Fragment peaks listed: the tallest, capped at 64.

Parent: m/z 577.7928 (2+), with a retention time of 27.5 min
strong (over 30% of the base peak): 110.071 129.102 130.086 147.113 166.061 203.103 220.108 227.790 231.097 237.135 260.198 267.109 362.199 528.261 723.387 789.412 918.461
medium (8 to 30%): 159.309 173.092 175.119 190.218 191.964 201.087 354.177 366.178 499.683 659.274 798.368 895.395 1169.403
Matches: {"VHEKDNGDIK": 0.99}
Calculated mass: 1153.5728 Da; Precursor mass error: -1.5 ppm; Backbone bonds with an ion: 5 of 9; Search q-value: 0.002; From protein: Signal peptidase complex catalytic subunit SEC11C (Sec11c, Q9D8V7); Order not shown by the fragments: K4-D8
Explained peaks:
  110.071 imm(H)
  237.135 b2+
  528.261 y9++
  129.102 y1-H2O+
  147.113 y1+
  260.198 y2+
  918.461 y8+
  130.086 y1-NH3+
  789.412 y7+
  267.109 int(HE)
  366.178 b3+
  895.395 b8+

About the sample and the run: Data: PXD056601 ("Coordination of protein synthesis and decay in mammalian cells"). The specimen is from Mus musculus. Proteins were proteolysed with trypsin. Note that the data were acquired on Orbitrap Exploris 480 with HCD fragmentation.